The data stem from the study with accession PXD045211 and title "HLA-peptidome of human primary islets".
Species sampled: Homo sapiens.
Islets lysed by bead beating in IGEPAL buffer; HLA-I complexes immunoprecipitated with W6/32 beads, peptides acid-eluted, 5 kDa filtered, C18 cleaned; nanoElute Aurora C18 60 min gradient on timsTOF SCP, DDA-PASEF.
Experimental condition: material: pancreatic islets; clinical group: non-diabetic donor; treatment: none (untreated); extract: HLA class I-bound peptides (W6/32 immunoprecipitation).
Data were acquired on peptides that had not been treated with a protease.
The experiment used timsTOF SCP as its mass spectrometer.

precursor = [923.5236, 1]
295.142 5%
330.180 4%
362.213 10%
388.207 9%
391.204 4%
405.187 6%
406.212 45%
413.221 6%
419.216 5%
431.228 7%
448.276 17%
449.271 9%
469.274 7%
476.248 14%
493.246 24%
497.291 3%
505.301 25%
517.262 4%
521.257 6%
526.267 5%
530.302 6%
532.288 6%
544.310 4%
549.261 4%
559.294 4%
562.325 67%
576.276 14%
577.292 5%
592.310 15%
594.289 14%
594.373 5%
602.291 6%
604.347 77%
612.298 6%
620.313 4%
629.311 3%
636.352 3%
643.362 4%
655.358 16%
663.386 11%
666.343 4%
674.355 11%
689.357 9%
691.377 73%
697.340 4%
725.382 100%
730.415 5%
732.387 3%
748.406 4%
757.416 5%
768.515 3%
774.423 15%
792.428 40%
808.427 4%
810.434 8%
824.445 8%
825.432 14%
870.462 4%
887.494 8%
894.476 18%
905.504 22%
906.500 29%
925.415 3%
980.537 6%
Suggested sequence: VVYGGKSTI [0.99]
Mods: none; Formula: C42H70N10O13; Share of listed intensity explained: 65%; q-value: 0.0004; Taxon: Homo sapiens
Ion assignments: int(GGKS) 330.180 | b3 362.213 | int(YGGK) 406.212 | b4 419.216 | y4 448.276 | b5 476.248 | y5 505.301 | y6-18 544.310 | y6 562.325 | b6 604.347 | a7 663.386 | b7-17 674.355 | b7 691.377 | y7 725.382 | b8-18 774.423 | b8 792.428 | y8 824.445 | p-18 905.504 | p-17 906.500